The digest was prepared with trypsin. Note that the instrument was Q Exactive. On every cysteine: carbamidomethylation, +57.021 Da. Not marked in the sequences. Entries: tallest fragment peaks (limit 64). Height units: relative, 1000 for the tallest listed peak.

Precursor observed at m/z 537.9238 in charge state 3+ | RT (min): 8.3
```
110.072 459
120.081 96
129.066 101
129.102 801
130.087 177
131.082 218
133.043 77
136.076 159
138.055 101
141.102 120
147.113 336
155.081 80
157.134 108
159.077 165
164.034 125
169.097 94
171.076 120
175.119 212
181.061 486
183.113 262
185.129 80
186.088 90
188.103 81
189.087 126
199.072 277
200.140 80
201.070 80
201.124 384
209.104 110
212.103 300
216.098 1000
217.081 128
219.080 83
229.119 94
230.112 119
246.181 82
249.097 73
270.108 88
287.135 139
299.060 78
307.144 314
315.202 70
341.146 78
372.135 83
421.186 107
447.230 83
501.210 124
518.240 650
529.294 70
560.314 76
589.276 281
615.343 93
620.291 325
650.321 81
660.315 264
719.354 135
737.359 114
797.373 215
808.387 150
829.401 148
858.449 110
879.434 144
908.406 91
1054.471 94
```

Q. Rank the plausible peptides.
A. SQASALEQHAAPNCK
Estimated probability: 99%
Next best: nothing close

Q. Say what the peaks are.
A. 110.072 = immonium H, 129.102 = y1-H2O, 130.087 = y1-NH3, 131.082 = internal AS-CO, 133.043 = immonium C(cam), 141.102 = internal AP-CO, 147.113 = y1, 157.134 = internal AL-CO, 159.077 = internal AS, 169.097 = internal AP, 185.129 = internal AL, 188.103 = a2, 199.072 = b2-NH3, 209.104 = internal HA, 212.103 = internal PN, 216.098 = b2, 230.112 = internal ASA, 270.108 = b3-NH3, 287.135 = b3, 307.144 = y2, 372.135 = internal PNC, 421.186 = y3, 501.210 = y4-NH3, 518.240 = y4, 589.276 = y5, 660.315 = y6, 797.373 = y7, 908.406 = y8-NH3, 1054.471 = y9